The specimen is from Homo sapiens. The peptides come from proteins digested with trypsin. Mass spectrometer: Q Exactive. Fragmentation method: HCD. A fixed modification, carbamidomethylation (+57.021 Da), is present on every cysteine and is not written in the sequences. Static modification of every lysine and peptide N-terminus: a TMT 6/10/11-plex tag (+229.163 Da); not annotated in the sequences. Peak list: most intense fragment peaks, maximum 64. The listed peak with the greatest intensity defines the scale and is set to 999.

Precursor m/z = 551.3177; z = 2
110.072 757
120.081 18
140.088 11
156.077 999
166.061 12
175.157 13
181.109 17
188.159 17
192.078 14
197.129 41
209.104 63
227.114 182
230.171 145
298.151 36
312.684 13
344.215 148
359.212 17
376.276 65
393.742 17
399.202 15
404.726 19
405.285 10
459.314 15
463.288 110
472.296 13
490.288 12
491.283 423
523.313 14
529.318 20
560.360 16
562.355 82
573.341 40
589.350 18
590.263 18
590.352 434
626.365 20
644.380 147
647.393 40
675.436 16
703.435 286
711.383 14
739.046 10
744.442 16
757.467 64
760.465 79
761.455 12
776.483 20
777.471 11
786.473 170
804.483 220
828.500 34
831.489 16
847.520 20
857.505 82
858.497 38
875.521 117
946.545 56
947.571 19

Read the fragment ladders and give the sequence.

With m/z 551.3177 and charge 2+, the precursor has a neutral mass of 1100.621 Da.

y series (read from the C-terminus; start 19.018, water plus a proton):
y1 156.077: +137.059 = H
y2 227.114: +71.037 = A
y3 298.151: +71.037 = A
y4 399.202: +101.051 = T
Difference between MH+ and the last y ion: 702.43 = a stretch that the mass alone does not identify

b ladder from the N-terminus, baseline proton = 1.007:
b1 344.215: +343.208 = N with the terminal +229.16
b2 491.283: +147.068 = F
b3 590.352: +99.069 = V
b4 703.435: +113.083 = L/I
b5 804.483: +101.048 = T
b6 875.521: +71.038 = A
From the last b ion up to MH+ less water: 208.10 = a gap that fits A + H (order open)

Result: NFVLTAAH, 1100.618 Da (calculated). The steps do not tell L from I, so the letters chosen there are not shown by the ladders.

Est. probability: 99%
Labelled peaks: 110.072 [immonium H] | 120.081 [immonium F] | 156.077 [y1] | 209.104 [y2-H2O] | 227.114 [y2] | 230.171 [whole tag] | 298.151 [y3] | 344.215 [b1] | 399.202 [y4] | 463.288 [a2] | 491.283 [b2] | 562.355 [a3] | 590.352 [b3] | 675.436 [a4] | 703.435 [b4] | 786.473 [b5-H2O] | 804.483 [b5] | 857.505 [b6-H2O] | 858.497 [b6-NH3] | 875.521 [b6]